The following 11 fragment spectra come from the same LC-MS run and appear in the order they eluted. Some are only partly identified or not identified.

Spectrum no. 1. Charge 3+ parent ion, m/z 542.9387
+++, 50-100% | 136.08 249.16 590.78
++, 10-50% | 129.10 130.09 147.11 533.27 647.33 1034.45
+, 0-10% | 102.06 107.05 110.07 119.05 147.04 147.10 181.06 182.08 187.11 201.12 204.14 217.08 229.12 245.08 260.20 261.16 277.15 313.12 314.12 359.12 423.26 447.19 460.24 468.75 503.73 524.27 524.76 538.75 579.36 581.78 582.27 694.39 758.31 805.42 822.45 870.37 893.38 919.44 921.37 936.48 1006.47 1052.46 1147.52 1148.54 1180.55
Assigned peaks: 136.08 Imm-Y | 590.78 y9^2 | 249.16 internal-YI-CO | 647.33 y10^2 | 147.11 y1 | 130.09 y1-NH3 | 533.27 y8^2 | 129.10 y1-H2O | 468.75 y7^2 | 229.12 internal-ID | 579.36 y4 | 245.08 internal-DE | 217.08 internal-DE-CO | 936.48 y7 | 277.15 internal-YI | 582.27 y9-NH3^2 | 524.27 y8-H2O^2 | 524.76 y8-NH3^2 | 694.39 y5 | 260.20 y2 | 822.45 y6 | 201.12 internal-ID-CO | 102.06 Imm-E | 1180.55 y9 | 805.42 y6-NH3 | 423.26 y3 | 581.78 y9-H2O^2 | 359.12 internal-DEN | 460.24 y7-NH3^2
Candidate: (+42.01)-KYIDENQDRYIK 85%; anything else 15%
Formula: C72H111N19O24
Monoisotopic mass: 1625.8049 Da
Precursor neutral mass: 1625.794 Da

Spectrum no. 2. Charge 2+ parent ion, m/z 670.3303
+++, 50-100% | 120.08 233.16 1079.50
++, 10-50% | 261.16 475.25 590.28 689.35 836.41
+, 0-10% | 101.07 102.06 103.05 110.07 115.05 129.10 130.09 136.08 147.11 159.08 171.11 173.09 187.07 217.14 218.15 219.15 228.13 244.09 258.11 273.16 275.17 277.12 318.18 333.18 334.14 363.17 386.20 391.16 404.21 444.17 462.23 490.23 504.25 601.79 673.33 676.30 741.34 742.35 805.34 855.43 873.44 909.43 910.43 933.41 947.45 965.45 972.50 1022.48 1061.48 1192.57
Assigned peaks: 233.16 a2 | 1079.50 y11 | 120.08 Imm-F | 836.41 y8 | 590.28 y6 | 261.16 b2 | 475.25 y5 | 689.35 y7 | 275.17 y3 | 1022.48 y10 | 404.21 y4 | 244.09 internal-GGE | 129.10 y1-H2O | 391.16 internal-GGEF | 147.11 y1 | 965.45 y9 | 102.06 Imm-E | 318.18 b3 | 130.09 y1-NH3 | 1061.48 y11-H2O | 187.07 internal-GE | 115.05 internal-GG | 386.20 y4-H2O | 218.15 y2 | 1192.57 y12 | 171.11 internal-IG | 277.12 internal-EF | 228.13 internal-IGG | 258.11 internal-AEG | 504.25 b5 | 334.14 internal-GEF | 947.45 y9-H2O | 159.08 internal-GE-CO
Candidate: FIGGEFVDAEGAK 99%
Formula: C61H90N14O20
Monoisotopic mass: 1338.6456 Da
Precursor neutral mass: 1338.646 Da

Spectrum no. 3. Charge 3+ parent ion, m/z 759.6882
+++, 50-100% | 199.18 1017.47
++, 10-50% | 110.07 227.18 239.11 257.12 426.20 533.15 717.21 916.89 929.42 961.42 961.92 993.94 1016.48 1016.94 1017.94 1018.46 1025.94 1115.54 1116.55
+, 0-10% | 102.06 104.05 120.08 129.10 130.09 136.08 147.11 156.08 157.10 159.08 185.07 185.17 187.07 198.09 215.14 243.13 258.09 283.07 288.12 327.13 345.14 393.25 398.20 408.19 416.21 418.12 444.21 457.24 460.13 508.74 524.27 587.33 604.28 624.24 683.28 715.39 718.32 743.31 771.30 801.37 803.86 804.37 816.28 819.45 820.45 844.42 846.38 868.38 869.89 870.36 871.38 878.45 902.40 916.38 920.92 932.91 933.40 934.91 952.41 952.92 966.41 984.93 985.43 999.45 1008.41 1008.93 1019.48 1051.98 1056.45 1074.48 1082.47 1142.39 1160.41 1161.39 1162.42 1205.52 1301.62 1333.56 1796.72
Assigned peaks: 199.18 a2 | 227.18 b2 | 1025.94 y18^2 | 257.12 y2 | 961.92 y17^2+i | 110.07 Imm-H | 961.42 y17^2 | 239.11 y2-H2O | 993.94 y18-CH4SO^2 | 929.42 y17-CH4SO^2 | 1016.94 y18-H2O^2 | 952.92 y17-NH3^2 | 718.32 y6 | 1082.47 y19^2 | 952.41 y17-H2O^2 | 102.06 y1-H2O | 457.24 y4 | 868.38 y15^2 | 846.38 y7 | 804.37 y14^2+i | 902.40 b16-NH3^2 | 604.28 y5 | 104.05 Imm-M | 803.86 y14^2 | 932.91 y16^2 | 524.27 b5-H2O
Candidate: LLEGEESRLESGMQNM(+15.99)SIHT 99%
Formula: C92H153N27O36S2
Monoisotopic mass: 2276.0413 Da
Precursor neutral mass: 2276.043 Da

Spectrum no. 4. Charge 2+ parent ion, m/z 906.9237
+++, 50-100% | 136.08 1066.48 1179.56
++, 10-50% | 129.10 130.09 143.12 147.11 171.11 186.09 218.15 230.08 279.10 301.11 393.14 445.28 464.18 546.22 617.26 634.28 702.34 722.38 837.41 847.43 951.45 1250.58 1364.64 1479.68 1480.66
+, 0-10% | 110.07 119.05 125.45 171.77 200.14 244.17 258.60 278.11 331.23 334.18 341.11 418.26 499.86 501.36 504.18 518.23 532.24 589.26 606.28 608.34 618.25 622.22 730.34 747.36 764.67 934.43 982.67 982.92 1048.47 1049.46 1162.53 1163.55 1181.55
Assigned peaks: 1066.48 y9 | 136.08 Imm-Y | 1179.56 y10 | 951.45 y8 | 143.12 a2 | 218.15 y2 | 617.26 b6-NH3 | 445.28 y4 | 722.38 y6 | 147.11 y1 | 279.10 internal-YD | 1250.58 y11 | 230.08 internal-DN | 393.14 internal-YDN | 634.28 b6 | 171.11 b2 | 464.18 internal-YDNA | 301.11 internal-DNA | 129.10 y1-H2O | 1364.64 y12 | 837.41 y7 | 546.22 b5-NH3 | 130.09 y1-NH3 | 186.09 internal-NA | 1479.68 y13 | 1049.46 y9-NH3 | 608.34 y5 | 331.23 y3 | 1048.47 y9-H2O | 747.36 b7 | 934.43 y8-NH3 | 730.34 b7-NH3 | 334.18 b3 | 278.11 internal-NY | 200.14 y2-H2O | 1162.53 y10-NH3
Candidate: GIYDNALDNDNYNLAK 99%
Formula: C78H117N21O29
Monoisotopic mass: 1811.8326 Da
Precursor neutral mass: 1811.833 Da

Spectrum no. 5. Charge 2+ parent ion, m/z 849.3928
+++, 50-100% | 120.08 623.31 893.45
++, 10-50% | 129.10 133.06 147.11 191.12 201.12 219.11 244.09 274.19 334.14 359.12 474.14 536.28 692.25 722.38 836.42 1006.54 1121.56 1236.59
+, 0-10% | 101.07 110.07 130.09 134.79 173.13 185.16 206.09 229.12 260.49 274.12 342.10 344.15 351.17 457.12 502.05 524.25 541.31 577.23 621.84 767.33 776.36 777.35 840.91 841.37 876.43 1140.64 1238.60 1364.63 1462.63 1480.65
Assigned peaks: 893.45 y8 | 120.08 Imm-F | 623.31 y5 | 1006.54 y9 | 1236.59 y11 | 1121.56 y10 | 274.19 y2 | 244.09 internal-DQ | 191.12 a2 | 201.12 internal-DI-CO | 219.11 b2 | 692.25 b6 | 722.38 y6 | 474.14 internal-DQDD | 836.42 y7 | 334.14 b3 | 359.12 internal-DQD | 536.28 y4 | 1364.63 y12 | 101.07 Imm-Q | 229.12 internal-DI | 577.23 b5 | 344.15 internal-DDI
Candidate: FADQDDIGNVSFDRV 99%
Formula: C73H108N20O27
Monoisotopic mass: 1696.7693 Da
Precursor neutral mass: 1696.771 Da

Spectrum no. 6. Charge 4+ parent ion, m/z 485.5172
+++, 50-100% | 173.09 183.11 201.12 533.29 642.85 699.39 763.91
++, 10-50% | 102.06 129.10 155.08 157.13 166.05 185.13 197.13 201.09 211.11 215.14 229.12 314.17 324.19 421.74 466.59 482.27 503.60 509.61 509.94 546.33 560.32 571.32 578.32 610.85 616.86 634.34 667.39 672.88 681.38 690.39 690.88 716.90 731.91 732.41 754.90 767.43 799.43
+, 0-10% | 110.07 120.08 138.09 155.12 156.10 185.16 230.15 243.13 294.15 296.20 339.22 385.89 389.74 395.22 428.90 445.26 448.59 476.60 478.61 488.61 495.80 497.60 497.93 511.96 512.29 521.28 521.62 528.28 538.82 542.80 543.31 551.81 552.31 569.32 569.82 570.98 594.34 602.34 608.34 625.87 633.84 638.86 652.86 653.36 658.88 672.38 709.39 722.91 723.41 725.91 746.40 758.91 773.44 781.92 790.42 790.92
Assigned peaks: 699.39 y11^2 | 201.12 a2 | 763.91 y12^2 | 642.85 y10^2 | 533.29 y13^3 | 173.09 internal-AE-CO | 667.39 y11-CH4SO^2 | 799.43 y13^2 | 157.13 internal-LA-CO | 201.09 internal-AE | 578.32 y9^2 | 102.06 a1 | 732.41 y12-CH4SO^2+i | 731.91 y12-CH4SO^2 | 767.43 y13-CH4SO^2 | 185.13 internal-LA | 466.59 y11^3 | 610.85 y10-CH4SO^2 | 324.19 b3-H2O | 215.14 internal-EL-CO | 166.05 y1 | 509.94 y12^3+i | 509.61 y12^3 | 754.90 y12-H2O^2 | 421.74 y6^2 | 211.11 b2-H2O | 229.12 b2 | 546.33 y9-CH4SO^2 | 690.88 y11-H2O^2+i | 314.17 internal-LAE | 690.39 y11-H2O^2 | 634.34 y10-NH3^2 | 571.32 y14^3+i | 110.07 Imm-H | 633.84 y10-H2O^2 | 243.13 internal-EL | 790.92 y13-NH3^2 | 790.42 y13-H2O^2 | 389.74 y6-CH4SO^2 | 294.15 y2 | 570.98 y14^3 | 395.22 b4-H2O | 569.82 y9-NH3^2 | 543.31 y8^2+i | 542.80 y8^2 | 569.32 y9-H2O^2 | 385.89 y9^3 | 428.90 y10^3 | 230.15 y2-CH4SO
Candidate: EVLAELEALERRVHKM(+15.99) 99%
Formula: C83H143N25O26S
Monoisotopic mass: 1938.0357 Da
Precursor neutral mass: 1938.040 Da

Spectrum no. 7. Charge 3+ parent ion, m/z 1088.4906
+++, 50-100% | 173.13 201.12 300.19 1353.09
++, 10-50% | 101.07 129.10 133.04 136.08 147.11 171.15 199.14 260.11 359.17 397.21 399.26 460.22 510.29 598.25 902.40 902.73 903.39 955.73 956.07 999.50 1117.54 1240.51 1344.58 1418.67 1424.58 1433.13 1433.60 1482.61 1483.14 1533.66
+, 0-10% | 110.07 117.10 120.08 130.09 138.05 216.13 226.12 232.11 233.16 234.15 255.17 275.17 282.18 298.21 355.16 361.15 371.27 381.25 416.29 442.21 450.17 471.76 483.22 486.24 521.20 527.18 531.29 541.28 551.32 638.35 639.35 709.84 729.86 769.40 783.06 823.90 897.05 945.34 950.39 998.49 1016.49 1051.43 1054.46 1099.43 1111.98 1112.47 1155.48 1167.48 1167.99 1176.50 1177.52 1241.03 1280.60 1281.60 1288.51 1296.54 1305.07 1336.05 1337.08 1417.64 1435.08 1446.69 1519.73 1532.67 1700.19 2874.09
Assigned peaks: 201.12 b2 | 300.19 b3 | 1353.09 y22^2 | 173.13 a2 | 399.26 b4 | 397.21 y3 | 1344.58 y22-NH3^2 | 1433.13 y23^2 | 199.14 internal-VV | 133.04 Imm-C(cam) | 147.11 y1 | 171.15 internal-VV-CO | 129.10 y1-H2O | 510.29 y4 | 136.08 Imm-Y | 1117.54 y9 | 1424.58 y23-NH3^2 | 1240.51 y20^2 | 260.11 internal-VC(+57.02) | 101.07 Imm-Q | 1482.61 y24^2 | 359.17 internal-VVC(+57.02) | 598.25 internal-PQEQD | 355.16 internal-PQE | 998.49 y8-H2O | 226.12 internal-PQ | 1532.67 y12 | 371.27 a4 | 234.15 y2 | 1111.98 y18^2 | 1167.99 y19-NH3^2+i | 282.18 b3-H2O | 130.09 y1-NH3 | 1281.60 y10+i | 1054.46 y17^2 | 541.28 b5-H2O | 1016.49 y8 | 1280.60 y10 | 1305.07 b22-NH3^2 | 638.35 y5 | 1167.48 y19-NH3^2 | 483.22 internal-PQEQ | 232.11 internal-VC(+57.02)-CO | 381.25 b4-H2O | 110.07 Imm-H | 216.13 y2-H2O | 298.21 internal-VVV
Candidate: TVVVC(+57.02)PQEQDMTDDLDHYTNTYQIYSK 99%
Formula: C140H211N35O51S2
Monoisotopic mass: 3262.4435 Da
Precursor neutral mass: 3262.450 Da

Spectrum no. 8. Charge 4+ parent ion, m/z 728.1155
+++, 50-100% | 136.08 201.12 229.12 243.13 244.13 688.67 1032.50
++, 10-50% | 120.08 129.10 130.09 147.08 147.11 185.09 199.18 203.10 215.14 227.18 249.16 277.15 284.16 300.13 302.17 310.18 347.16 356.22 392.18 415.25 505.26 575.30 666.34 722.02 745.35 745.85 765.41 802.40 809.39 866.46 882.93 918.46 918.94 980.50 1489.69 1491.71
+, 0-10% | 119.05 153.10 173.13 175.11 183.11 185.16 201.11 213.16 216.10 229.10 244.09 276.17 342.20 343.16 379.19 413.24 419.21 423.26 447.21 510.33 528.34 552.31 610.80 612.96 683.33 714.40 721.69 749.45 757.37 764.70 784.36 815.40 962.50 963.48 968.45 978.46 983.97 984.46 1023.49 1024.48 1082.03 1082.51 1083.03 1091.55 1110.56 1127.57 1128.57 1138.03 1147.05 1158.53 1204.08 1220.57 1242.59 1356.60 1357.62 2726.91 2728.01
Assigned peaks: 136.08 Imm-Y | 201.12 a2 | 1032.50 y18^2 | 688.67 y18^3 | 229.12 b2 | 243.13 internal-IE | 392.18 b3 | 120.08 Imm-F | 129.10 y1-H2O | 1489.69 y13 | 745.85 y13^2+i | 745.35 y13^2 | 249.16 internal-LY-CO | 227.18 internal-II | 199.18 internal-II-CO | 356.22 internal-IIE | 722.02 y19^3+i | 130.09 y1-NH3 | 809.39 y14^2 | 277.15 internal-LY | 575.30 internal-PMAFK | 215.14 internal-IE-CO | 918.46 y16^2 | 802.40 y21^3 | 882.93 y15^2 | 147.11 y1 | 505.26 b4 | 342.20 internal-IEV | 721.69 y19^3 | 201.11 internal-PM-CO | 815.40 y7 | 276.17 internal-FK | 229.10 internal-PM | 1128.57 b10-H2O+i | 1127.57 b10-H2O | 978.46 y8 | 764.70 y20^3 | 983.97 y17^2 | 1082.03 y19^2 | 610.80 y10^2 | 216.10 internal-EN-CO | 244.09 internal-EN | 1138.03 y20-NH3^2 | 1023.49 y18-H2O^2 | 1091.55 y9
Candidate: DLYIIEVPMAFKPGDEIYPRDENGK 99%
Formula: C132H201N31O41S
Monoisotopic mass: 2908.4317 Da
Precursor neutral mass: 2908.433 Da

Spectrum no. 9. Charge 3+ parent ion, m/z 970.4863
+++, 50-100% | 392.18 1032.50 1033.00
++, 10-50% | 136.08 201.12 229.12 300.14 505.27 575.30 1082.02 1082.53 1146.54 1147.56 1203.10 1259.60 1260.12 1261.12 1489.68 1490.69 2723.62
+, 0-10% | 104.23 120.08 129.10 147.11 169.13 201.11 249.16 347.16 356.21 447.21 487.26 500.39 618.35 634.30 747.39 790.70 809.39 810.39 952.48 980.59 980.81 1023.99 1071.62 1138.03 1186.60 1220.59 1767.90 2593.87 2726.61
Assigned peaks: 1033.00 y18^2+i | 1032.50 y18^2 | 392.18 b3 | 136.08 Imm-Y | 1490.69 y13+i | 1489.68 y13 | 505.27 b4 | 229.12 b2 | 1203.10 y21^2 | 201.12 a2 | 1082.02 y19^2 | 1146.54 y20^2 | 575.30 internal-PMAFK | 300.14 internal-PMA | 129.10 y1-H2O | 1138.03 y20-NH3^2 | 1023.99 y18-NH3^2 | 356.21 internal-IIE | 618.35 b5 | 747.39 b6 | 1220.59 y10 | 120.08 Imm-F | 809.39 y14^2 | 487.26 b4-H2O | 147.11 y1
Candidate: DLYIIEVPMAFKPGDEIYPRDENGK 90%
Formula: C132H201N31O41S
Monoisotopic mass: 2908.4317 Da
Precursor neutral mass: 2908.437 Da

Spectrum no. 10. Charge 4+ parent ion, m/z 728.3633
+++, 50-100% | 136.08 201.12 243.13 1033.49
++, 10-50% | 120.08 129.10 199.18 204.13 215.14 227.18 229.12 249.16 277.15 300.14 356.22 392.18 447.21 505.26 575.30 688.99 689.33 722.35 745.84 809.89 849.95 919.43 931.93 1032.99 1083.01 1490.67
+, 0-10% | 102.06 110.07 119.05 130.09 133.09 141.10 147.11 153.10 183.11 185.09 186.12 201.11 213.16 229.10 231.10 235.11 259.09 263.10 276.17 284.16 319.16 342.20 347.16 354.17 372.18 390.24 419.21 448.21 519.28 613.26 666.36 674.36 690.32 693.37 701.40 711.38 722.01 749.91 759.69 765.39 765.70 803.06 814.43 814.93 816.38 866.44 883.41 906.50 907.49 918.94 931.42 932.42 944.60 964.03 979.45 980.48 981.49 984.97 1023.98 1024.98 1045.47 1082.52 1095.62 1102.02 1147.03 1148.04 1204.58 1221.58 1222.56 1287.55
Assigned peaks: 136.08 Imm-Y | 201.12 a2 | 1033.49 y18^2+i | 243.13 internal-IE | 689.33 y18^3+i | 1032.99 y18^2 | 392.18 b3 | 229.12 b2 | 688.99 y18^3 | 129.10 y1-H2O | 249.16 internal-LY-CO | 204.13 y2 | 1490.67 y13 | 199.18 internal-II-CO | 300.14 internal-PMA | 356.22 internal-IIE | 227.18 internal-II | 505.26 b4 | 215.14 internal-IE-CO | 120.08 Imm-F | 277.15 internal-LY | 745.84 y13^2 | 447.21 internal-PMAF | 575.30 internal-PMAFK | 809.89 y14^2 | 201.11 internal-PM-CO | 448.21 y4 | 342.20 internal-IEV | 816.38 y7 | 979.45 y8 | 1221.58 y10 | 229.10 internal-PM | 276.17 internal-FK | 883.41 y15^2 | 147.11 y1 | 1147.03 y20^2 | 918.94 y16^2 | 1023.98 y18-H2O^2 | 1082.52 y19^2 | 390.24 internal-LYI | 130.09 y1-NH3 | 722.01 y19^3 | 319.16 y3 | 102.06 Imm-E | 519.28 internal-YIIE | 613.26 internal-PRDEN(+0.98) | 186.12 y2-H2O
Candidate: DLYIIEVPMAFKPGDEIYPRDEN(+0.98)GK 99%
Formula: C132H200N30O42S
Monoisotopic mass: 2909.4157 Da
Precursor neutral mass: 2909.424 Da

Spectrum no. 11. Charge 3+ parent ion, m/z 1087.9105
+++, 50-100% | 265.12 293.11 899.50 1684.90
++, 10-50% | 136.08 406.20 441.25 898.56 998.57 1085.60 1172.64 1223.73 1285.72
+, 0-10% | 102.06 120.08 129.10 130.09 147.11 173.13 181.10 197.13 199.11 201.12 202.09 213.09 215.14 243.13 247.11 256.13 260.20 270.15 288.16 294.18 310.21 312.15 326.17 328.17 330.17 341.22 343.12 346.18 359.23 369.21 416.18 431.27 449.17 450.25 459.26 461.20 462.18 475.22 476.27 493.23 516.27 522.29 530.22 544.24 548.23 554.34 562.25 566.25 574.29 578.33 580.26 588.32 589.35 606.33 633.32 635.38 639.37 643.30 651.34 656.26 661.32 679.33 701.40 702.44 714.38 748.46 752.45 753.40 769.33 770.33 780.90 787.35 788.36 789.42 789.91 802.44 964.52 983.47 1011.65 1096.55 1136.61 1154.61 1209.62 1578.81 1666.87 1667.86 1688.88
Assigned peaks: 293.11 internal-YE | 899.50 y7 | 265.12 internal-YE-CO | 136.08 Imm-Y | 1172.64 y10 | 1285.72 y11 | 1085.60 y9 | 998.57 y8 | 406.20 internal-YEI | 441.25 y3 | 201.12 internal-IS | 493.23 internal-YEIS | 294.18 y2 | 270.15 internal-ISS-H2O | 147.11 y1 | 606.33 internal-PTFLF | 554.34 y4 | 459.26 internal-PTFL | 120.08 Imm-F | 346.18 internal-PTF | 1688.88 y14-NH3 | 789.91 y13^2+i | 450.25 y7^2 | 701.40 y5 | 328.17 internal-PTF-H2O | 326.17 internal-VPE | 1667.86 b15-NH3 | 753.40 internal-PTFLFF | 312.15 internal-EIS-H2O | 197.13 internal-VP | 1666.87 b15-H2O | 789.42 y13^2 | 330.17 internal-EIS | 129.10 y1-H2O | 181.10 internal-PT-H2O | 102.06 Imm-E | 199.11 internal-PT | 173.13 internal-IS-CO | 215.14 internal-LE-CO | 130.09 y1-NH3 | 802.44 y6 | 780.90 y13-NH3^2 | 288.16 internal-ISS | 243.13 internal-LE | 714.38 b13^2
Candidate: (+42.01)-FVKLEAEGVPEVSEKYEISSVPTFLFFK 70%; FVK(+42.01)LEAEGVPEVSEKYEISSVPTFLFFK 15%; anything else 15%
Precursor neutral mass: 3260.710 Da

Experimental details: Organism(s): Homo sapiens. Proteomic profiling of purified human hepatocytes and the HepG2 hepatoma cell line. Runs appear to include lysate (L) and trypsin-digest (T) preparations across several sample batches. Conditions of this sample: method: Q Exactive, LC-MS/MS. Fragmentation used: HCD.